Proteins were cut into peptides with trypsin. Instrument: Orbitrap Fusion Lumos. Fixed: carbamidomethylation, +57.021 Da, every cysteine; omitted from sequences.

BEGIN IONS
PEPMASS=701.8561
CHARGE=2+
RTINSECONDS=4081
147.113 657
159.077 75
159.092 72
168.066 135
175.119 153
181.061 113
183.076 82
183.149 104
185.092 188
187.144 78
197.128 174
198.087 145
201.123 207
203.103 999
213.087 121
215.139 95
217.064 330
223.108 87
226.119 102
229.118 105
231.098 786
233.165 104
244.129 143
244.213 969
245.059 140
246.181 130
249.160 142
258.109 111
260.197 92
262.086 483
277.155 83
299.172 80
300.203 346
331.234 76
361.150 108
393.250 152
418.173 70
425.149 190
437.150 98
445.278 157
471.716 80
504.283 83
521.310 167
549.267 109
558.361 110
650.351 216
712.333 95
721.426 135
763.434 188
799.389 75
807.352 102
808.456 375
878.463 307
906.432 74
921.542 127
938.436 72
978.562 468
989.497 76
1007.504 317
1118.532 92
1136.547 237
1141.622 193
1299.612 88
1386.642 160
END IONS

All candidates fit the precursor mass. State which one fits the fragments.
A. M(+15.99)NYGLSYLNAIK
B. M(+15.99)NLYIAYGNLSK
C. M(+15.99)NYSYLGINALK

A, peptide M(+15.99)NYGLSYLNAIK. b and y ions that find a matching peak: 12 for A, 3 for B and 9 for C.

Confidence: 99%
Annotation: y1 at 147.113; b2 at 262.086; y9 at 978.562; y7 at 808.456; y10 at 1141.622; b3 at 425.149; y4 at 445.278; b2-CH4SO at 198.087; b2-NH3 at 245.059; y6 at 721.426; y8 at 921.542; y5 at 558.361; b3-CH4SO at 361.150; y2 at 260.197; LNA internal at 299.172; y3 at 331.234; b4-CH4SO at 418.173
Likely also present: TEVDKM(+15.99)SYEEDLEQFVK/3 at m/z 702.66, with b2 at 231.098; y2 at 246.181; y3 at 393.250; y4 at 521.310; y5 at 650.351; y6 at 763.434; b7 at 807.352; y7 at 878.463; y8 at 1007.504; y9 at 1136.547; y10 at 1299.612; y11 at 1386.642